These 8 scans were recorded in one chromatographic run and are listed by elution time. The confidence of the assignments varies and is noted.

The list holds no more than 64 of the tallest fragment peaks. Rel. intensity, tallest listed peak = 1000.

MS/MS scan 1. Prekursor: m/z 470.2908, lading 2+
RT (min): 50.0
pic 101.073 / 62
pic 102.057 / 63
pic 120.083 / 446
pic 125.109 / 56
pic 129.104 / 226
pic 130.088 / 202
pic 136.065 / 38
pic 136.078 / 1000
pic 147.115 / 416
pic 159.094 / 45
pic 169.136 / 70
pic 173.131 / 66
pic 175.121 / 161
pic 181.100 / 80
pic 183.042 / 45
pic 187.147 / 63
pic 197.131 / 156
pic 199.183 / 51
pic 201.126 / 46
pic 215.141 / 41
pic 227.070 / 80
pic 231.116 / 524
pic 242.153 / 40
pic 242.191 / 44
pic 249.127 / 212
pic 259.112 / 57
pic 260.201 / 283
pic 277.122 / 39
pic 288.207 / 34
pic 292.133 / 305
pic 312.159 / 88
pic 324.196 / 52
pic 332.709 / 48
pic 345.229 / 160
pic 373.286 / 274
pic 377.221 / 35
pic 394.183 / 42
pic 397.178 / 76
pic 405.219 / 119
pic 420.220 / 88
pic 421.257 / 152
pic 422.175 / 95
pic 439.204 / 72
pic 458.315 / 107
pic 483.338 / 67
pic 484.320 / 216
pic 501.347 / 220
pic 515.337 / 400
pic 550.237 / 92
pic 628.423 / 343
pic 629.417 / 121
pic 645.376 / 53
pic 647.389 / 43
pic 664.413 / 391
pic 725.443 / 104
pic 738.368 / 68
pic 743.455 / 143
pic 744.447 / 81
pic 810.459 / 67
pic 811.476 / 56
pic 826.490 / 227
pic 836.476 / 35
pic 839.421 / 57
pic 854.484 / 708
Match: LT[-18.0106]DLGLGLR (moderate, 70%) / LTD[-18.0106]LGLGLR (very weak, 15%)
Positional isomers that this scan does not fully resolve.
From protein: DNA-directed RNA polymerase subunit alpha (rpoA, A0A1D2KUK9)
Location: 303-311
Taxon: Brochothrix thermosphacta
Assigned peaks (first sequence):
m/z 169.136: a2
m/z 175.121: y1
m/z 197.131: b2
m/z 288.207: y2
m/z 312.159: b3
m/z 345.229: y3
m/z 458.315: y4
m/z 515.337: y5
m/z 628.423: y6
m/z 725.443: y7-18
m/z 743.455: y7
m/z 826.490: y8

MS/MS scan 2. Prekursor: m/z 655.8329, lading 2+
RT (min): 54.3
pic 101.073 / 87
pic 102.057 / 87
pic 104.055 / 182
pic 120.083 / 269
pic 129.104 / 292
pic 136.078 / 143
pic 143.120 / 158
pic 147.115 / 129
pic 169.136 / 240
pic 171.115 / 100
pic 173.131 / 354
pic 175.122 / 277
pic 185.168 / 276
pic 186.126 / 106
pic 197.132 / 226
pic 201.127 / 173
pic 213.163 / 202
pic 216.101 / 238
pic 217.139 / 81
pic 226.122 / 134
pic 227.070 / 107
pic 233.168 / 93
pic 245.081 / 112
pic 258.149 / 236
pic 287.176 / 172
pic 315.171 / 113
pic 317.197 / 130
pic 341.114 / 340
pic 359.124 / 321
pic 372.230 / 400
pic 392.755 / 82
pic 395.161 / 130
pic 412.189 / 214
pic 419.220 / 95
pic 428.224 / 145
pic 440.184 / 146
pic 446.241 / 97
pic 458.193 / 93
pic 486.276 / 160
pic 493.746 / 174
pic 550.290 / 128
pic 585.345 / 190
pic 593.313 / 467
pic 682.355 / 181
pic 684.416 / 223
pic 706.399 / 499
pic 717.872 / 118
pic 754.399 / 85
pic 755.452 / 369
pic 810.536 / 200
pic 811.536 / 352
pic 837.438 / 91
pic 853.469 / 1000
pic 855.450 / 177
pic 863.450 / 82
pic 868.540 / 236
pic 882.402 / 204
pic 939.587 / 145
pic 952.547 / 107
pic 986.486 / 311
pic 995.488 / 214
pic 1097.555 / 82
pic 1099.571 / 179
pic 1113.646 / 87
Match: EN[+0.9840]NVFIFEAAR (very strong, 98%)
Calculated mass: 1309.6303 Da
Share of listed intensity explained: 32%
From protein: Gfo/Idh/MocA family oxidoreductase (BTBSAS_160018, A0A1D2KBP8)
Location: 114-124
Taxon: Brochothrix thermosphacta
Assigned peaks:
m/z 102.057: a1
m/z 120.083: immonium F
m/z 175.122: y1
m/z 227.070: b2-18
m/z 245.081: b2
m/z 317.197: y3
m/z 341.114: b3-18
m/z 359.124: b3
m/z 440.184: b4-18
m/z 446.241: y4
m/z 458.193: b4
m/z 593.313: y5
m/z 706.399: y6
m/z 853.469: y7
m/z 952.547: y8

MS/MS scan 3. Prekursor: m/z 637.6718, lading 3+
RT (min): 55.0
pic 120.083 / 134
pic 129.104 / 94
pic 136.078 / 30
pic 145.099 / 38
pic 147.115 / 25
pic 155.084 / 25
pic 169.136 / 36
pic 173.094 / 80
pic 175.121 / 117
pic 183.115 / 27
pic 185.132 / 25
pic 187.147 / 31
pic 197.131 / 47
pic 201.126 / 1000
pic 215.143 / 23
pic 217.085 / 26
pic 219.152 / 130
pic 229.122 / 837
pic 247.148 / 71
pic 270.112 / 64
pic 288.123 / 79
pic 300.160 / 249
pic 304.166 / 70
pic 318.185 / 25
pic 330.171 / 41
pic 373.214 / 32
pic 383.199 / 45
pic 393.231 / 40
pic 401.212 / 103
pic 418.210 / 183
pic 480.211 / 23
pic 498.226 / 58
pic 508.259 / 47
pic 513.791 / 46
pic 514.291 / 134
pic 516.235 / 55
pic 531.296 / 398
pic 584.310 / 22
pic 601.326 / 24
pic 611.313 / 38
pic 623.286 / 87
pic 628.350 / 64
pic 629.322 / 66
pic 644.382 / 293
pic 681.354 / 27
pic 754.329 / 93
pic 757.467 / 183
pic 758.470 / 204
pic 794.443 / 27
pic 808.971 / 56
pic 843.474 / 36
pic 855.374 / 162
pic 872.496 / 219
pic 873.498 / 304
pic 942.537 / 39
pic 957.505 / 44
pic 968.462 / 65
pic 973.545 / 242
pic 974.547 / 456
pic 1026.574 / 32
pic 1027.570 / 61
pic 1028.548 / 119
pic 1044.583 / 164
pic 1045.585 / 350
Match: LKDGTLAGSVLTMDDAFR as its M+1 isotope (strong, 90%)
Calculated mass: 1908.9615 Da
Share of listed intensity explained: 10%
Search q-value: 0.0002
From protein: N-acetylglucosamine-6-phosphate deacetylase (nagA, A0A1D2LZL7)
Location: 299-316
Taxon: Brochothrix thermosphacta
Assigned peaks:
m/z 120.083: immonium F
m/z 175.121: y1
m/z 393.231: y3
m/z 508.259: y4
m/z 623.286: y5
m/z 754.329: y6
m/z 843.474: b9
m/z 855.374: y7
m/z 942.537: b10
m/z 968.462: y8

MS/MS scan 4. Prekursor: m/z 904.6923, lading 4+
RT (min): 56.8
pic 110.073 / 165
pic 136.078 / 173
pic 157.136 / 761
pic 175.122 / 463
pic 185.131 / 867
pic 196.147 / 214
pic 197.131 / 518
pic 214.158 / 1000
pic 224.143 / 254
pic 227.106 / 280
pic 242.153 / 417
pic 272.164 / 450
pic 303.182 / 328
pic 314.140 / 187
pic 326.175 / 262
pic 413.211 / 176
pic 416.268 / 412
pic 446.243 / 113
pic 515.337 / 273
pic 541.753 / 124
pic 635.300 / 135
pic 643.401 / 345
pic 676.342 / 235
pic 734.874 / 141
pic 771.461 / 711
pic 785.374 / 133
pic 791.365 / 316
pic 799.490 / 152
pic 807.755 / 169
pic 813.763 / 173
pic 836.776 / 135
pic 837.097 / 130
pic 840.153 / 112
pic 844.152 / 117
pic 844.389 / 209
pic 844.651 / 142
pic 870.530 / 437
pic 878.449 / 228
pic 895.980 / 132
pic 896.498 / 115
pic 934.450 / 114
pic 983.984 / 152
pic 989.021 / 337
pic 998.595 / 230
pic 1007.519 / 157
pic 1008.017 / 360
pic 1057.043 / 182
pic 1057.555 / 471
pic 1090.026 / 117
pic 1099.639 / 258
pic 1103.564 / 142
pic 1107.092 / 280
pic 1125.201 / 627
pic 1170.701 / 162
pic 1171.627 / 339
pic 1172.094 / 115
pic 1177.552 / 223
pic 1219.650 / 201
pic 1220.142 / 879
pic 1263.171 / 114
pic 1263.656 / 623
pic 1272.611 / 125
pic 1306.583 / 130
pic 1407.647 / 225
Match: QLPN[+0.9840]GNYELGVHIADVSHYVTEGSELDTEAAER as its M+1 isotope (weak, 45%) / QLPNGN[+0.9840]YELGVHIADVSHYVTEGSELDTEAAER as its M+1 isotope (very weak, 10%) / anything else (weak, 45%)
Assigned peaks (first sequence):
m/z 110.073: immonium H
m/z 136.078: immonium Y
m/z 175.122: y1
m/z 214.158: a2
m/z 224.143: b2-18
m/z 242.153: b2
m/z 326.175: int LPN[+0.9840]
m/z 446.243: y4
m/z 676.342: y6
m/z 791.365: y7
m/z 844.152: y31^4
m/z 1125.201: y31^3
m/z 1177.552: y11
m/z 1407.647: y13

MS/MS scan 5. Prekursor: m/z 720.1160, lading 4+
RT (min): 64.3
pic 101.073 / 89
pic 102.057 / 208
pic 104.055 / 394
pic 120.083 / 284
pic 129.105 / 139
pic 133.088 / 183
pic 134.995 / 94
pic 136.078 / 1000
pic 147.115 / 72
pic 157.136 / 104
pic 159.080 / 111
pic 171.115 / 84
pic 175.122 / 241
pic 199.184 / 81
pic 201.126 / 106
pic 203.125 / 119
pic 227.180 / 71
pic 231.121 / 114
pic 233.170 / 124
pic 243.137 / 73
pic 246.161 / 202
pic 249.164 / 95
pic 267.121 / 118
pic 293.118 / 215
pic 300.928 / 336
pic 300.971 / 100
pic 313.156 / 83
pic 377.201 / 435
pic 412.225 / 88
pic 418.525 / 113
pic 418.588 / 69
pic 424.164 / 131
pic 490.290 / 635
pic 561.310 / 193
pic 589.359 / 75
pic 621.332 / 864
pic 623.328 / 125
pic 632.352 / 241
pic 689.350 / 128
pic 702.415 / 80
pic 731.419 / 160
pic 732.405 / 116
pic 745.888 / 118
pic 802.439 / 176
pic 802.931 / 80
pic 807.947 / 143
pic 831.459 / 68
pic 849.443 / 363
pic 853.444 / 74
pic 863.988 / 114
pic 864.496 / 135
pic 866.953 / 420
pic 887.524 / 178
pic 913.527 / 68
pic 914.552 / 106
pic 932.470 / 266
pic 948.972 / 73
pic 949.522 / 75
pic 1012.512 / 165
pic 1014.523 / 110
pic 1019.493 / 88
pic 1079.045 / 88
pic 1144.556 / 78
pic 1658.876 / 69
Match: ASLKDM[+15.9949]ELDKETLLEMYEVMLMAR as its M+2 isotope (strong, 90%)
Calculated mass: 2874.3887 Da
Share of listed intensity explained: 59%
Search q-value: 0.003
Assigned peaks:
m/z 102.057: immonium E
m/z 104.055: immonium M
m/z 136.078: immonium Y
m/z 159.080: b2
m/z 175.122: y1
m/z 199.184: int LL-28
m/z 201.126: int SL
m/z 203.125: int VM-28
m/z 227.180: int LL
m/z 231.121: int VM
m/z 243.137: int EL
m/z 246.161: y2
m/z 293.118: int YE
m/z 377.201: y3
m/z 424.164: int EMY
m/z 490.290: y4
m/z 621.332: y5
m/z 689.350: b12^2
m/z 745.888: b13^2
m/z 802.439: b14^2
m/z 849.443: y7
m/z 866.953: b15^2
m/z 932.470: b16^2
m/z 1012.512: y8
m/z 1019.493: b9

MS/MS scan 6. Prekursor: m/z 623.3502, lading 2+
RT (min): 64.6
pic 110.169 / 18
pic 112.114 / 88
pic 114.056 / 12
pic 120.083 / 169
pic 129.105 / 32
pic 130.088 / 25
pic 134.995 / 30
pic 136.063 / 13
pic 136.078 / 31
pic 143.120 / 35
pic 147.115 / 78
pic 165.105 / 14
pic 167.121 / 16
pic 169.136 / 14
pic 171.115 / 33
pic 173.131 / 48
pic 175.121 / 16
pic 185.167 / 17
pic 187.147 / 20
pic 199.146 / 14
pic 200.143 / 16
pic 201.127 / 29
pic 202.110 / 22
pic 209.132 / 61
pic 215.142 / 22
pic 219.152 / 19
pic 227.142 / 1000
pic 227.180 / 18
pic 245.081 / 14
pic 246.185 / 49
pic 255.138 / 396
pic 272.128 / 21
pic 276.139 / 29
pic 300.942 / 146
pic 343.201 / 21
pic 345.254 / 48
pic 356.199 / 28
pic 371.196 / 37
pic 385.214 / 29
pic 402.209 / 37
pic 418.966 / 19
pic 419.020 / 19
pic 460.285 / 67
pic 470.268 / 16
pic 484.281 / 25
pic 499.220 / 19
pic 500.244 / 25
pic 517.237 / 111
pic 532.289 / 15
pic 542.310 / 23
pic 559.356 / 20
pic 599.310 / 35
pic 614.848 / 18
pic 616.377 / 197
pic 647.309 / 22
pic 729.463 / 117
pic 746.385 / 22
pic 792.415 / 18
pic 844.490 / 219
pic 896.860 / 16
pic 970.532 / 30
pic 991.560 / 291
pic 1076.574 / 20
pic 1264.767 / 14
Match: [+26.0157]-DLFDLGVDVVK (moderate, 80%) / anything else (very weak, 20%)
Assigned peaks:
m/z 114.056: a1
m/z 120.083: immonium F
m/z 129.105: y1-18
m/z 130.088: y1-17
m/z 143.120: int LG-28
m/z 147.115: y1
m/z 171.115: int LG
m/z 199.146: int VV
m/z 227.142: a2
m/z 246.185: y2
m/z 255.138: b2
m/z 272.128: int GVD
m/z 345.254: y3
m/z 371.196: int GVDV
m/z 385.214: int DLGV
m/z 402.209: b3
m/z 460.285: y4
m/z 517.237: b4
m/z 559.356: y5
m/z 616.377: y6
m/z 729.463: y7
m/z 844.490: y8
m/z 991.560: y9

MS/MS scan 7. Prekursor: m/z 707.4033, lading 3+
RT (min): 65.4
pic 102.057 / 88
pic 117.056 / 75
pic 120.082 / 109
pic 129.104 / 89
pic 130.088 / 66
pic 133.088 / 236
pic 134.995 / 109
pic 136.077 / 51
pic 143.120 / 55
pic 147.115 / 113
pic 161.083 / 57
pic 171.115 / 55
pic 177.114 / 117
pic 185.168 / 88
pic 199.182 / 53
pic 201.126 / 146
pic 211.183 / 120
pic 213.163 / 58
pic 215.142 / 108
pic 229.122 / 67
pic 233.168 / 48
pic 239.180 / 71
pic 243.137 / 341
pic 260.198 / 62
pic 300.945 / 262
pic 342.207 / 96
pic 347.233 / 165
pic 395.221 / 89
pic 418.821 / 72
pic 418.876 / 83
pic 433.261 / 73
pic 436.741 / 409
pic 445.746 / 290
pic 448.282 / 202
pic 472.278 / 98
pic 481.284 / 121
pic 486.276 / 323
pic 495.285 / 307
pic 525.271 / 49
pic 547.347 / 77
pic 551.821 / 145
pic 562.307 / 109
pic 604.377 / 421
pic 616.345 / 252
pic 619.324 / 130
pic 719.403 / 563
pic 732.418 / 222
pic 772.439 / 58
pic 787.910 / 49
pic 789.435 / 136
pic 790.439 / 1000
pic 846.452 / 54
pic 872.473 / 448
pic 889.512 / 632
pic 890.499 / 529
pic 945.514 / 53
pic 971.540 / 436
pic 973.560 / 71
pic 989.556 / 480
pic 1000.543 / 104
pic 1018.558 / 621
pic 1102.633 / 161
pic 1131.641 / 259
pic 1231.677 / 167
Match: [+26.0157]-VLGHEGIGTVIEVADGVTSLK (weak, 60%) / anything else (weak, 40%)
Assigned peaks:
m/z 102.057: immonium E
m/z 129.104: y1-18
m/z 130.088: y1-17
m/z 143.120: int LG-28
m/z 147.115: y1
m/z 171.115: int LG
m/z 185.168: int VI-28
m/z 201.126: int TV
m/z 211.183: a2
m/z 213.163: int VI
m/z 215.142: int IE-28
m/z 229.122: int EV
m/z 239.180: b2
m/z 243.137: int IE
m/z 260.198: y2
m/z 342.207: int VIE
m/z 347.233: y3
m/z 395.221: b8^2
m/z 433.261: b4
m/z 436.741: b9-18^2
m/z 445.746: b9^2
m/z 448.282: y4
m/z 486.276: b10-18^2
m/z 495.285: b10^2
m/z 547.347: y5
m/z 551.821: b11^2
m/z 562.307: b5
m/z 604.377: y6
m/z 616.345: b12^2
m/z 619.324: b6
m/z 719.403: y7
m/z 732.418: b7
m/z 772.439: y8-18
m/z 789.435: b8
m/z 790.439: y8
m/z 872.473: b9-18
m/z 889.512: y9
m/z 971.540: b10-18
m/z 989.556: b10
m/z 1000.543: y10-18
m/z 1018.558: y10
m/z 1102.633: b11
m/z 1131.641: y11
m/z 1231.677: b12

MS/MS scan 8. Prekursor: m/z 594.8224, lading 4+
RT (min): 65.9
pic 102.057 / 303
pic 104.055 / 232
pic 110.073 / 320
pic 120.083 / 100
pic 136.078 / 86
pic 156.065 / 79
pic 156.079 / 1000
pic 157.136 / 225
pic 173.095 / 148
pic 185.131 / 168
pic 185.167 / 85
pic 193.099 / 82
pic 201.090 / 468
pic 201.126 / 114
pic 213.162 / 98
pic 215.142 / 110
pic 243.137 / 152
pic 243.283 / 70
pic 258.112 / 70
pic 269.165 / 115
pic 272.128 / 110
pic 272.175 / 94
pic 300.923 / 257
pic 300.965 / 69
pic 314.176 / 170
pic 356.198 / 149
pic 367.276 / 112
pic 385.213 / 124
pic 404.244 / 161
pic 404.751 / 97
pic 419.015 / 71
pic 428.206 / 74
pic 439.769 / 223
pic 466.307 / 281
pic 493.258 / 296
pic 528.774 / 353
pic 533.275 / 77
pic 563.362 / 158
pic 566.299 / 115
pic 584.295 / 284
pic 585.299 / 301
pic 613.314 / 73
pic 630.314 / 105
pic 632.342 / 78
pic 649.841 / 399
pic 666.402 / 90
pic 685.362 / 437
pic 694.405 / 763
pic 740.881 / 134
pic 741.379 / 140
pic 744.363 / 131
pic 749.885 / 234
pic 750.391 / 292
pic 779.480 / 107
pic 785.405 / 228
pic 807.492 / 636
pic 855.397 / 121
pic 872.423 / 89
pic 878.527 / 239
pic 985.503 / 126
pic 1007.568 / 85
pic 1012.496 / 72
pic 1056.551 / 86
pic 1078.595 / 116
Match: VLT[-18.0106]VAPMLAEAIEAIQNHHSIH (strong, 85%) / anything else (very weak, 15%)
Calculated mass: 2375.2420 Da
Share of listed intensity explained: 80%
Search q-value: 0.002
From protein: Putative ribose-phosphate pyrophosphokinase (prs, A0A1D2LG69)
Location: 290-311
Taxon: Brochothrix thermosphacta
Assigned peaks:
m/z 102.057: immonium E
m/z 104.055: immonium M
m/z 110.073: immonium H
m/z 156.079: y1
m/z 157.136: int LA-28
m/z 173.095: int AE-28
m/z 185.131: int LA
m/z 185.167: a2
m/z 201.090: int AE
m/z 201.126: int SI
m/z 213.162: b2
m/z 215.142: int IE-28
m/z 243.137: int IE
m/z 269.165: y2
m/z 272.128: int AEA
m/z 314.176: int LAE
m/z 356.198: y3
m/z 385.213: int LAEA
m/z 428.206: y7-17^2
m/z 466.307: b5
m/z 493.258: y4
m/z 528.774: y9^2
m/z 563.362: b6
m/z 584.295: y10-18^2
m/z 630.314: y5
m/z 649.841: y11^2
m/z 685.362: y12^2
m/z 694.405: b7
m/z 740.881: y13-18^2
m/z 741.379: y13-17^2
m/z 744.363: y6
m/z 749.885: y13^2
m/z 750.391: y13^2+i
m/z 785.405: y14^2
m/z 807.492: b8
m/z 855.397: y7-17
m/z 872.423: y7
m/z 878.527: b9
m/z 985.503: y8
m/z 1007.568: b10
m/z 1056.551: y9
m/z 1078.595: b11

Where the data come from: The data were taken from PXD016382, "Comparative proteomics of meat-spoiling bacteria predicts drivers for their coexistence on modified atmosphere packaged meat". Sample conditions: material: bacterial cells; medium: meat simulation medium; time: exponential growth phase. The digest was prepared with trypsin. Tandem mass spectra were obtained on Q Exactive HF-X by means of HCD fragmentation.